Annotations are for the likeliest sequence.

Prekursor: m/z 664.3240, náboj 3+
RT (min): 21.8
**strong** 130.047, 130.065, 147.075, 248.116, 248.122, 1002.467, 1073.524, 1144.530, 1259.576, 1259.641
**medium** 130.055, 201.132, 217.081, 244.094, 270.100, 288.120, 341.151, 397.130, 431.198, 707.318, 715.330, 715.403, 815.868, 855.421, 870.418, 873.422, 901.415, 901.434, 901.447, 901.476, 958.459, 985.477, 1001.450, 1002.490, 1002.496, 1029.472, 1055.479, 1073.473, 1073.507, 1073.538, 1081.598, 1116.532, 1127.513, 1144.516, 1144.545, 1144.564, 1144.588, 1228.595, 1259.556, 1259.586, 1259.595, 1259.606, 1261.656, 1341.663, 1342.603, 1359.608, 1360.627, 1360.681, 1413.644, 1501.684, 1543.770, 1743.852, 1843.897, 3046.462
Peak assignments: 147.075 = y1, 248.122 = y2, 244.094 = b2, 715.330 = b6, 901.415 = b7, 1002.467 = b8, 1073.507 = b9, 1144.545 = b10, 1259.556 = b11, 1360.627 = b12, 815.868 = b15(2+), 1743.852 = b16, 130.047 = y1-17, 901.434 = y9-17, 1259.586 = y12-17, 1501.684 = y14-18, 1055.479 = b9-18, 1127.513 = b10-17, 1342.603 = b12-18, 1413.644 = b13-18, 707.318 = b13-18(2+), 873.422 = a7, 1116.532 = a10, 288.120 = ADT internal
Call: NEDLRSWTAADTAAQITQ
ID confidence: 0.99
Modifications: none
Precursor mass error: +5.5 ppm
Order not fixed by the main ion series: N1-E2, D3-S6, A13-Q15

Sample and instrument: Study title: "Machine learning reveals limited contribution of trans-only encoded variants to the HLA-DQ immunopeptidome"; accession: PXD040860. The sample comes from Homo sapiens. Experimental condition: run type: fraction series; strain: IHW09060; material: HLA-homozygous B lymphoblastoid cells; medium: RPMI with 15% fetal bovine serum and sodium pyruvate; extract: HLA-DQ-bound peptides (SPVL3 antibody affinity eluate); fraction: RP-HPLC fraction 21. Enzyme: none (no digestion step). MS used: TripleTOF 5600.